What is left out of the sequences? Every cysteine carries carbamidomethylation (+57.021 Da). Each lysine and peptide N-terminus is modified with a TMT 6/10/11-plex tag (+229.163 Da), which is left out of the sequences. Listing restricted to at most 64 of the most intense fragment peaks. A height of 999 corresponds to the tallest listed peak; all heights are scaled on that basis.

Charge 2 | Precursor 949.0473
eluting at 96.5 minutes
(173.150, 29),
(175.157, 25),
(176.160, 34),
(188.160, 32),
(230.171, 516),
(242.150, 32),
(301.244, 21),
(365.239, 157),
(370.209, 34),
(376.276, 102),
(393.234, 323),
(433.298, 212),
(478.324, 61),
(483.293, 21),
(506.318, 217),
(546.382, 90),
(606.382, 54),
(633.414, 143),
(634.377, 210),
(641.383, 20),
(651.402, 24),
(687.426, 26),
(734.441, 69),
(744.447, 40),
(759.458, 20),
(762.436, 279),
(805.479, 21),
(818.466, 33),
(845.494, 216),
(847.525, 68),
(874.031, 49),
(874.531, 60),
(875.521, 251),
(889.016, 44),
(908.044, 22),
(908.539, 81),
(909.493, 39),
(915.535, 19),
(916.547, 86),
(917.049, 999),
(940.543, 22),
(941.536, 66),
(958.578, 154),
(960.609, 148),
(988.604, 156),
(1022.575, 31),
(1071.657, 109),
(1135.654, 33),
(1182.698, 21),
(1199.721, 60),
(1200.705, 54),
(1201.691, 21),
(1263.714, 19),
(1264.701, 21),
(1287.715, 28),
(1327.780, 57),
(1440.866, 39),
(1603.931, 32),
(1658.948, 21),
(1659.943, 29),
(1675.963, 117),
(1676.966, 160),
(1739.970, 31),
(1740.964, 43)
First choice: YLQQLIM[Oxidation]ESLGK
Confidence in the match: very high, 99%
Theoretical neutral mass: 1896.0796 Da
Precursor mass error: +0.2 ppm
Share of listed intensity explained: 80%
Cleavages seen: 10 of 11
Source protein: Glucose-6-phosphate isomerase (pgi, Q31LL0)
Protein's organism: Synechococcus elongatus
Stretches of unproven order: M7-E8
Explained peaks: parent-CH4SO²⁺ 917.05, whole tag 230.17, b1 393.23, b4 762.44, b5 875.52, b2 506.32, y6-CH4SO 845.49, y2 433.30, b3 634.38, a1 365.24, b6 988.60, y7-CH4SO 958.58, a6 960.61, y4 633.41, y8-CH4SO 1071.66, y1 376.28, y3 546.38, a4 734.44, a5 847.53, a2 478.32, y9-CH4SO 1199.72, y10-CH4SO 1327.78, y9-CH4SO M+1 1200.71, a3 606.38, y6 909.49, y11-CH4SO 1440.87, internal-LQQ 370.21, y7 1022.58, b9-CH4SO 1287.72, parent-NH3²⁺ 940.54, y9-CH4SO M+2 1201.69, internal-LQQL 483.29, y9 M+1 1264.70, y9 1263.71

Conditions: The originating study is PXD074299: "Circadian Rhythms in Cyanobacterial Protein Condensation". Sample species: Synechococcus elongatus PCC 7942 = FACHB-805. Sample details: strain: PCC 7942; time: dusk; extract: insoluble pellet fraction. Digestion protease: trypsin. Instrument used: Orbitrap Fusion Lumos. Fragmentation used: HCD.